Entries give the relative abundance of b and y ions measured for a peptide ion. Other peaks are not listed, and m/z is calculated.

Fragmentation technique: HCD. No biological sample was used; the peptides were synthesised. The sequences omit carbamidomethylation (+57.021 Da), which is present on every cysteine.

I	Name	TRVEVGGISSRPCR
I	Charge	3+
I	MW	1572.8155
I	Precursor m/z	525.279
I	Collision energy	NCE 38
Product m/z | Rel. Int. | label
---: | ---: | ---:
175.119 | 100.00 | y1
243.637 | 6.49 | b4^2
338.171 | 8.74 | y5^2
350.193 | 7.34 | b7^2
432.202 | 57.28 | y3
450.251 | 6.81 | b9^2
466.740 | 6.76 | y8^2
486.267 | 41.11 | b4
495.251 | 34.99 | y9^2
544.785 | 62.84 | y10^2
571.817 | 15.41 | b11^2
585.336 | 7.23 | b5
588.303 | 10.91 | y4
609.306 | 69.78 | y11^2
642.357 | 10.58 | b6
658.841 | 81.30 | y12^2
675.336 | 10.10 | y5
699.378 | 89.06 | b7
812.462 | 22.64 | b8

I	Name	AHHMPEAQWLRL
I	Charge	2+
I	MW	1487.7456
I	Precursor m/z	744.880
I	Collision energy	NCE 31
Product m/z | Rel. Int. | label
---: | ---: | ---:
132.102 | 0.35 | y1
209.103 | 28.93 | b2
288.203 | 0.83 | y2
346.162 | 40.67 | b3
477.203 | 15.92 | b4
506.782 | 2.38 | y8^2
572.303 | 2.31 | y9^2
587.366 | 1.53 | y4
640.832 | 27.91 | y10^2
679.333 | 0.65 | b11^2
709.362 | 7.82 | y11^2
715.425 | 0.67 | y5
786.462 | 5.26 | y6
902.394 | 0.65 | b8
915.505 | 1.85 | y7
1012.557 | 100.00 | y8
1143.598 | 32.57 | y9
1280.657 | 19.17 | y10

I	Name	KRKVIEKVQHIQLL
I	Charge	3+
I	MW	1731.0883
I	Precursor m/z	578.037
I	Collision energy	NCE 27
Product m/z | Rel. Int. | label
---: | ---: | ---:
132.102 | 36.18 | y1
245.186 | 35.59 | y2
373.245 | 14.85 | y3
377.750 | 11.53 | b6^2
441.798 | 12.98 | b7^2
491.332 | 8.76 | b8^2
623.891 | 22.51 | b10^2
680.433 | 69.19 | b11^2
744.462 | 100.00 | b12^2
801.004 | 34.86 | b13^2
1107.652 | 8.74 | y9

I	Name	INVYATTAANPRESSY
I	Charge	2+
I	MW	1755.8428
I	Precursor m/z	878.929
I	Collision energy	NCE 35
Product m/z | Rel. Int. | label
---: | ---: | ---:
182.081 | 2.90 | y1
228.134 | 100.00 | b2
269.113 | 1.02 | y2
327.203 | 31.10 | b3
490.266 | 1.14 | b4
561.303 | 2.60 | b5
641.289 | 2.11 | y5
662.351 | 1.09 | b6
738.342 | 29.42 | y6
852.385 | 13.57 | y7
923.422 | 28.71 | y8
994.459 | 26.76 | y9
1095.506 | 26.83 | y10
1196.554 | 39.01 | y11
1267.591 | 38.79 | y12
1430.655 | 26.61 | y13
1529.723 | 6.52 | y14

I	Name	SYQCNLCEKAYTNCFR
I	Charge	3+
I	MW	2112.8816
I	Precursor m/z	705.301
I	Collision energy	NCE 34
Product m/z | Rel. Int. | label
---: | ---: | ---:
175.119 | 51.22 | y1
251.103 | 29.03 | b2
322.187 | 10.85 | y2
379.161 | 11.63 | b3
482.218 | 14.72 | y3
530.256 | 9.08 | y8^2
596.261 | 25.98 | y4
674.792 | 24.78 | y10^2
697.309 | 70.90 | y5
731.334 | 13.16 | y11^2
788.356 | 11.06 | y12^2
860.372 | 85.45 | y6
868.371 | 21.03 | y13^2
931.409 | 100.00 | y7
932.400 | 60.55 | y14^2
1059.504 | 40.41 | y8
1188.547 | 28.83 | y9
1348.577 | 27.44 | y10